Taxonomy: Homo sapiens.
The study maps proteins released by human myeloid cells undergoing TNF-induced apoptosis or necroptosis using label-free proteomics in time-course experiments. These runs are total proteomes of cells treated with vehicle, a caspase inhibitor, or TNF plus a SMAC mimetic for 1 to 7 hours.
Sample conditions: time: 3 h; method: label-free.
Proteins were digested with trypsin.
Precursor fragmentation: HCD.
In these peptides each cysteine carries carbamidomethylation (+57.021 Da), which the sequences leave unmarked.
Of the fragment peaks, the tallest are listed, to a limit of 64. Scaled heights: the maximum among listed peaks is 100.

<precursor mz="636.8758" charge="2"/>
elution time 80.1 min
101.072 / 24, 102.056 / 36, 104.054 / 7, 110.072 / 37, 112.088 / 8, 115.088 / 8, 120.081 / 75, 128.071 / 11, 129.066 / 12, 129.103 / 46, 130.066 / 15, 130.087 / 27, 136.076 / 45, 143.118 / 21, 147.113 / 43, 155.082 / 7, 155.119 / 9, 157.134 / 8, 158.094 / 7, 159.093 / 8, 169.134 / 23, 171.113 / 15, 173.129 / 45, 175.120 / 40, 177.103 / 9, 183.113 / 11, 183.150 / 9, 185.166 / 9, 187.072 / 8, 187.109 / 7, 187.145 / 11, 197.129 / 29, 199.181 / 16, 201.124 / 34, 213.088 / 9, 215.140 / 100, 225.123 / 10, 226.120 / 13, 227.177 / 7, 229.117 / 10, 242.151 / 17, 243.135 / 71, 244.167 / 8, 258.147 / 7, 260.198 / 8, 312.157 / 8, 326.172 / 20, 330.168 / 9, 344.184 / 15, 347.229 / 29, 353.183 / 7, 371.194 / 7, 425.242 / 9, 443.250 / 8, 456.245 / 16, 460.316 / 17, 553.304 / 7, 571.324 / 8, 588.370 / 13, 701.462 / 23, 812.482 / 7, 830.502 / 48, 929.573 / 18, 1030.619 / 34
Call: LETVELQISLK (prob. 0.99)
PTMs: none | Monoisotopic mass: 1271.7337 Da | Cleavages seen: 9 of 10 | Source protein: Large ribosomal subunit protein uL1 (RPL10A, P62906) | Location: 29-39 | Taxon: Homo sapiens | Neutral mass: 1271.737 Da | Termini: one end was not made by the enzyme
Peak annotations: 147.11 is y1, 260.20 is y2, 347.23 is y3, 460.32 is y4, 588.37 is y5, 701.46 is y6, 830.50 is y7, 929.57 is y8, 1030.62 is y9, 243.14 is b2, 344.18 is b3, 443.25 is b4, 129.10 is y1-18, 130.09 is y1-17, 812.48 is y7-18, 571.32 is y10-18^2, 225.12 is b2-18, 326.17 is b3-18, 425.24 is b4-18, 215.14 is a2, 312.16 is internal-ETV-18, 330.17 is internal-ETV, 353.18 is internal-ELQ-18, 371.19 is internal-ELQ, 101.07 is immonium Q, 102.06 is immonium E